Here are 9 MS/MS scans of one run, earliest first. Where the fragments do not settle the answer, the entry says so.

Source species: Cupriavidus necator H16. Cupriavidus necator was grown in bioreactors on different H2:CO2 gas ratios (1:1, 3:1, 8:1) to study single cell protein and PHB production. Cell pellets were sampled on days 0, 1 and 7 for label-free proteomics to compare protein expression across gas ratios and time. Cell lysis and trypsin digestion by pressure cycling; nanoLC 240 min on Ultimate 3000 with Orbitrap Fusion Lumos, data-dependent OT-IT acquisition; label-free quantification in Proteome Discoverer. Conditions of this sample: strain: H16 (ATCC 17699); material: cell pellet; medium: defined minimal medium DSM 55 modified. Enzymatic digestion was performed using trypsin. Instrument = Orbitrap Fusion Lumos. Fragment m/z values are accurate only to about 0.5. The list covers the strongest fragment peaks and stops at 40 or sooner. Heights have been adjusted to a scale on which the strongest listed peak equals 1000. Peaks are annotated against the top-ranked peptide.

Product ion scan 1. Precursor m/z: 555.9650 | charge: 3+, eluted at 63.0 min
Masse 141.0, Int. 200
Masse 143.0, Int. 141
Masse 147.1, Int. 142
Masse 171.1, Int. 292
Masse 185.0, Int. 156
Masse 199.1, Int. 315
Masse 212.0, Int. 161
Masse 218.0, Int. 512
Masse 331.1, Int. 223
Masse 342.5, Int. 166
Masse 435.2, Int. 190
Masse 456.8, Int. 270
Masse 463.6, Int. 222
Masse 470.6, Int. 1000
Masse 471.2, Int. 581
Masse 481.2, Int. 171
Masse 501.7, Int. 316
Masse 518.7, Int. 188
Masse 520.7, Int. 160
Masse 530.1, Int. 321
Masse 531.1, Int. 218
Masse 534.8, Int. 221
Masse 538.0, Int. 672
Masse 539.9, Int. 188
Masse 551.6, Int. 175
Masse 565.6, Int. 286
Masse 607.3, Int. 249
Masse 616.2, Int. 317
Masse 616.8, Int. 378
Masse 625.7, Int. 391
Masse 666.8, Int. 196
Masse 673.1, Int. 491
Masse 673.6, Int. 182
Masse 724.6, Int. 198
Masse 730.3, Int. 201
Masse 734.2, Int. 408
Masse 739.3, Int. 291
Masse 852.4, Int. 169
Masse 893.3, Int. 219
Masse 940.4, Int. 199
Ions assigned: 218.0 [y2], 734.2 [y13++], 616.8 [y11++], 199.1 [b2], 171.1 [a2], 607.3 [y11-H2O++], 893.3 [b8], 724.6 [b13++], 435.2 [b4], 147.1 [y1]
Candidate sequences:
#1 VVVHLDDDNKVVDAK (strong)
Elemental formula: C72H120N20O25
Share of listed intensity explained: 26%
Bonds covered: 5 of 14
Measured neutral mass: 1664.873 Da

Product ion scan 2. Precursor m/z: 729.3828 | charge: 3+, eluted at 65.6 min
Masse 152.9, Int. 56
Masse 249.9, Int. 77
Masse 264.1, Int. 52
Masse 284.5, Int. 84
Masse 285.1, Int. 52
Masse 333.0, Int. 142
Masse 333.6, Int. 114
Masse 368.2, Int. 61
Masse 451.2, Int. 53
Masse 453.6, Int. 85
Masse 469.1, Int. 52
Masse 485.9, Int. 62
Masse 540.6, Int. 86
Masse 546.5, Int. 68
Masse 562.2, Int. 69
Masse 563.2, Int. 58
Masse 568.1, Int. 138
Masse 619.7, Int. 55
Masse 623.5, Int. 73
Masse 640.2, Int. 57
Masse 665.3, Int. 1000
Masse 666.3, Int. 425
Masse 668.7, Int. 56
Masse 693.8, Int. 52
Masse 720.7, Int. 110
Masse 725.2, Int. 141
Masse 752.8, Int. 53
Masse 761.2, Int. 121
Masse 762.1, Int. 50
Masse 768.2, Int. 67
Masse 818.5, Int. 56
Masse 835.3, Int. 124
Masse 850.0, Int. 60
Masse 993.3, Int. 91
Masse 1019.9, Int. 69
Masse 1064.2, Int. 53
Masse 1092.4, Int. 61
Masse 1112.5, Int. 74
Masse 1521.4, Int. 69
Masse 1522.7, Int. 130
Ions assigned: 665.3 [y6], 666.3 [y6 13C], 333.0 [y6++], 725.2 [b7], 568.1 [y5], 761.2 [b15++], 993.3 [b10 or y9], 453.6 [y8++], 284.5 [y5++], 546.5 [b11++], 1092.4 [b11]
Candidate sequences:
#1 SAPRPSEPGNVTSQLPPPAQR (strong)
Elemental formula: C93H152N30O31
Share of listed intensity explained: 54%
Bonds covered: 5 of 20
Measured neutral mass: 2185.127 Da

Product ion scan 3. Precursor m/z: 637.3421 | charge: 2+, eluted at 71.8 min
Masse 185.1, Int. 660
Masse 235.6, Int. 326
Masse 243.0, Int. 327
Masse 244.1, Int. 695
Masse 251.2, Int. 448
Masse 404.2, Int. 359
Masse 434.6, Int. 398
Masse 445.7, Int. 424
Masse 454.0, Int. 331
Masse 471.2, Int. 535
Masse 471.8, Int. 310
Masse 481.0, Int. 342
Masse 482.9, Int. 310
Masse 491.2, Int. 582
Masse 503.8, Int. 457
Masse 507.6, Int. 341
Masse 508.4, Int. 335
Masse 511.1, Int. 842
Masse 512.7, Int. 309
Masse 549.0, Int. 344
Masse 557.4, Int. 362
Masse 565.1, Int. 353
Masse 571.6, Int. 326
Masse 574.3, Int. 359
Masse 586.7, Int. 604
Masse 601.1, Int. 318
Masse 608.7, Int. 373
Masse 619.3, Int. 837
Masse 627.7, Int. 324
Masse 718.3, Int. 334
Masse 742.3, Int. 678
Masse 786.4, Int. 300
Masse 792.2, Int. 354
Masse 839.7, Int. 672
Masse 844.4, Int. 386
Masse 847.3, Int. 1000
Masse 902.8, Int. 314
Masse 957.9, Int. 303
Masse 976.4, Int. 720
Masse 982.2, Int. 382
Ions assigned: 847.3 [y8], 619.3 [y6], 976.4 [y9], 185.1 [b2], 491.2 [y5], 404.2 [y4], 718.3 [y7]
Candidate sequences:
#1 ALLEEVQSTGAR (very strong)
Elemental formula: C53H92N16O20
Share of listed intensity explained: 25%
Bonds covered: 7 of 11
Measured neutral mass: 1272.670 Da

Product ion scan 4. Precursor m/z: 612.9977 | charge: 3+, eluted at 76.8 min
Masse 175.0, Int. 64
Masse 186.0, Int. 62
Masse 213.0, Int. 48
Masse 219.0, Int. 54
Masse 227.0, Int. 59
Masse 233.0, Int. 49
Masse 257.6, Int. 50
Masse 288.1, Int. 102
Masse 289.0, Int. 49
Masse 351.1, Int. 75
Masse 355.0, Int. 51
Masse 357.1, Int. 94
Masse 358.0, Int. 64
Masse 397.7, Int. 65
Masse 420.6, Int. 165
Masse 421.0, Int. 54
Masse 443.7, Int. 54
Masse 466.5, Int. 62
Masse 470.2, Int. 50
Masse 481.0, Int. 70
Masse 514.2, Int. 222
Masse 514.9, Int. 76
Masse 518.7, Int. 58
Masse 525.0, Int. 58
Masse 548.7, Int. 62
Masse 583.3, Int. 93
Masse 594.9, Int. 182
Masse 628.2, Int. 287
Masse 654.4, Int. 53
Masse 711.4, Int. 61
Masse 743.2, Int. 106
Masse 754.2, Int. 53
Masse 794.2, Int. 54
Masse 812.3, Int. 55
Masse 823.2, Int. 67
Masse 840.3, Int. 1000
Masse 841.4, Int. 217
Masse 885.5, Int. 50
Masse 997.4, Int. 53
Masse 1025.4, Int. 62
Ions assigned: 840.3 [y7], 628.2 [y5], 514.2 [y4], 841.4 [y7 13C], 420.6 [y7++], 743.2 [y6], 288.1 [y2], 357.1 [b3], 583.3 [b5], 397.7 [b8-H2O++], 175.0 [y1], 1025.4 [y9], 711.4 [b7], 812.3 [b8], 997.4 [b10], 654.4 [b6], 257.6 [y4++], 470.2 [b4]
Candidate sequences:
#1 LDKLIAGTGQPDNPELR (very strong)
Elemental formula: C79H133N23O27
Share of listed intensity explained: 66%
Bonds covered: 12 of 16
Measured neutral mass: 1835.971 Da

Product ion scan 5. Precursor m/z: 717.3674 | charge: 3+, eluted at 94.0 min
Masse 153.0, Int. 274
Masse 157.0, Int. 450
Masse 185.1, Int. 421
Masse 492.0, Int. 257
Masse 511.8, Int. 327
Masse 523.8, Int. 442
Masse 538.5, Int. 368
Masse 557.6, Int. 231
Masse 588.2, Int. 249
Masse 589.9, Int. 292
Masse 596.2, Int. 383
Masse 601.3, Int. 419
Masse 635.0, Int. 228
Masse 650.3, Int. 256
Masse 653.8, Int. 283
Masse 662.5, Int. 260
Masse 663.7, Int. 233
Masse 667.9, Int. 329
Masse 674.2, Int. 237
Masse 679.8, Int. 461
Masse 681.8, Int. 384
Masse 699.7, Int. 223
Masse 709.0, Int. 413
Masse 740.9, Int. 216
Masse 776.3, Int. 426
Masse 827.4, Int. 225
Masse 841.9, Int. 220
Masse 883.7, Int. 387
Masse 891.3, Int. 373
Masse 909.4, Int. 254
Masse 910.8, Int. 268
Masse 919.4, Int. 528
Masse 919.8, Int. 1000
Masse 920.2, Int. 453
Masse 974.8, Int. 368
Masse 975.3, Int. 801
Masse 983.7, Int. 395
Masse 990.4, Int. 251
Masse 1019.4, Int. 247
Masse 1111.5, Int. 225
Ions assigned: 919.8 [y17++], 679.8 [y19+++], 157.0 [a2], 523.8 [y10++], 776.3 [y14++], 185.1 [b2], 983.7 [y18++], 596.2 [y6], 891.3 [y16++], 909.4 [y9], 588.2 [y11++], 1019.4 [y19++]
Candidate sequences:
#1 IAQGNDTLYKHALEGFTGSK (strong)
Elemental formula: C95H148N26O31
Share of listed intensity explained: 36%
Bonds covered: 9 of 19
Measured neutral mass: 2149.080 Da

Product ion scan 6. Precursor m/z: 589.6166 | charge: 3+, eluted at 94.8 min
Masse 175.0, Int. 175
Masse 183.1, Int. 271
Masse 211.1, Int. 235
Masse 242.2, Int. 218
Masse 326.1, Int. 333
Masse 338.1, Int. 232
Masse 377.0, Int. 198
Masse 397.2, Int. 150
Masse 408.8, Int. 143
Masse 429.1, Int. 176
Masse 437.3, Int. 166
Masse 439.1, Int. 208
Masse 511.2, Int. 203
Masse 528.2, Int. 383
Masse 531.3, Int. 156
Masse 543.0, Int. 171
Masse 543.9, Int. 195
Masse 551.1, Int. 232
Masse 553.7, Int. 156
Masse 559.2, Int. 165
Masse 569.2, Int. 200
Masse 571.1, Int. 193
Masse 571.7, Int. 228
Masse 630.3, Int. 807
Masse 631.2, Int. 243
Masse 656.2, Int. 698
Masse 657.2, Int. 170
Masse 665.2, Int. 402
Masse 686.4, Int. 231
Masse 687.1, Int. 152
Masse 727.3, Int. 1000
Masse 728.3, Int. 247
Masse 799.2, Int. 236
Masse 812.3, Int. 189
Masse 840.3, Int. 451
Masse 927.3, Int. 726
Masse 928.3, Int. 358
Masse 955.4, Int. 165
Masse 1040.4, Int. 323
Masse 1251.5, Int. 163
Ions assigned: 727.3 [b7], 630.3 [b6], 927.3 [y7], 840.3 [b8], 665.2 [y5], 928.3 [y7 13C], 326.1 [b3-NH3], 1040.4 [y8], 728.3 [b7 13C], 631.2 [b6 13C], 551.1 [y4], 569.2 [y9++], 812.3 [y6], 559.2 [b5], 955.4 [b9]
Candidate sequences:
#1 KDVSEAPLDFNNFRD (very strong)
Elemental formula: C77H115N21O27
Share of listed intensity explained: 51%
Bonds covered: 7 of 14
Measured neutral mass: 1765.828 Da

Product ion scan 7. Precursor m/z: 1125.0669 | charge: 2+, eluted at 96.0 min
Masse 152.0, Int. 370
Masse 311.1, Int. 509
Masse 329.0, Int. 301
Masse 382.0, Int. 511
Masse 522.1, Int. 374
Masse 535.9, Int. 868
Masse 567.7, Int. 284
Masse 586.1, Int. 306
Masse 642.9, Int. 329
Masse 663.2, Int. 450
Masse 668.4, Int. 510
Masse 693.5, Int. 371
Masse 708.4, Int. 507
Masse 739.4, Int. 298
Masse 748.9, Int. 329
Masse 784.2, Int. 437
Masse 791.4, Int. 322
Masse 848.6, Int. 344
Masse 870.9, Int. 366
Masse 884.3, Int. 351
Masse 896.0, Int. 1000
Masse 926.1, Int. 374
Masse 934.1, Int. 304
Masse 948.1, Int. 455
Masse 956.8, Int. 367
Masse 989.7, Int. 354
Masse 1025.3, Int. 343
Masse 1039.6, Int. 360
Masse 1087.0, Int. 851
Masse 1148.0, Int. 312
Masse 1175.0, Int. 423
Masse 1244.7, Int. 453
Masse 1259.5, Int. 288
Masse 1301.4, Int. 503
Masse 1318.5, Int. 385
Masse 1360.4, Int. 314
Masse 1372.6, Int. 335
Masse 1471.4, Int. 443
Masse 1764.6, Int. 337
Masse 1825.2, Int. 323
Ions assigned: 1360.4 [y14], 1259.5 [y13]
Candidate sequences:
#1 GSVTAGNSSQTSDGAGALILVSEK (weak)
Measured neutral mass: 2248.119 Da

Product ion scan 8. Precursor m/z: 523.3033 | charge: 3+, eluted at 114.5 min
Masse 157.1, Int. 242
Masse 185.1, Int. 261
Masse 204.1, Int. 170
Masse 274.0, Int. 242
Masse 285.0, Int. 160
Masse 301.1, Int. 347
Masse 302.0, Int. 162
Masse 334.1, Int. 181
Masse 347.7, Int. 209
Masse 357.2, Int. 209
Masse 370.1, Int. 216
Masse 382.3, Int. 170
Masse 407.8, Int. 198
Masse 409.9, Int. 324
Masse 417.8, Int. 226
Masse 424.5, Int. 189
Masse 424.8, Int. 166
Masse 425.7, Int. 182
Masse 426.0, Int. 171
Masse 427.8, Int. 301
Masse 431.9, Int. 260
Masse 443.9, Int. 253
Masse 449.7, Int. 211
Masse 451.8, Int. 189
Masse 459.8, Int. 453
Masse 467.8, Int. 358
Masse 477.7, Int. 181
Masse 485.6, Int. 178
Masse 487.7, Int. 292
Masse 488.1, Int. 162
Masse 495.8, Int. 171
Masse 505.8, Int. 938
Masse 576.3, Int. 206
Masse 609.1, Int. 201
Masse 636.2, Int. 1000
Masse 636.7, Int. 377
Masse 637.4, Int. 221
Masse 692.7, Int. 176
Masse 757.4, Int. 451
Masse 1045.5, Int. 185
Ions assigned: 505.8 [b9++], 757.4 [y7], 157.1 [y1-H2O], 357.2 [y3-H2O or b6++], 488.1 [y4]
Candidate sequences:
#1 QVSLHFVPTAILSR (strong)
Elemental formula: C72H118N20O19
Share of listed intensity explained: 19%
Bonds covered: 3 of 13
Measured neutral mass: 1566.888 Da

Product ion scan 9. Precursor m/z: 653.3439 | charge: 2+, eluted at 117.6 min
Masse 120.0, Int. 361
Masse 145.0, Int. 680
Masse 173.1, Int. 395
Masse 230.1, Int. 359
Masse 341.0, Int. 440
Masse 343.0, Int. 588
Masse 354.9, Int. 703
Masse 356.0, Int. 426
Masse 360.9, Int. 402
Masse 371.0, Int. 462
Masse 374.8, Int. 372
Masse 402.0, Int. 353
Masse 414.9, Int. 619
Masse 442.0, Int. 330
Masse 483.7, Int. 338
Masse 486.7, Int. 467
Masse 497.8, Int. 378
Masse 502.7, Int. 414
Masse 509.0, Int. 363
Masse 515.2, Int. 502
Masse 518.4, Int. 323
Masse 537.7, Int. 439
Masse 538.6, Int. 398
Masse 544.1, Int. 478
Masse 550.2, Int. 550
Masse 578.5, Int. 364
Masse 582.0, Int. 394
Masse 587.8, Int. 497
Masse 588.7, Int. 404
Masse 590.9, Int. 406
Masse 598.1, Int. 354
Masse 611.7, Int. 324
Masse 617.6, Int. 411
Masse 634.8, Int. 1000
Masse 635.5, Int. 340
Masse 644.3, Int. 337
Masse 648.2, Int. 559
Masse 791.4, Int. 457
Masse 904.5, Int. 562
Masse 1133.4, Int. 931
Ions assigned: 1133.4 [y10], 145.0 [a2], 904.5 [y7], 550.2 [y4], 515.2 [b6], 791.4 [y6], 173.1 [b2], 120.0 [immonium F], 230.1 [b3], 402.0 [b5], 644.3 [p-H2O++]
Candidate sequences:
#1 TAGGDLLQFVER (strong)
Elemental formula: C57H92N16O19
Share of listed intensity explained: 30%
Bonds covered: 5 of 11
Measured neutral mass: 1304.673 Da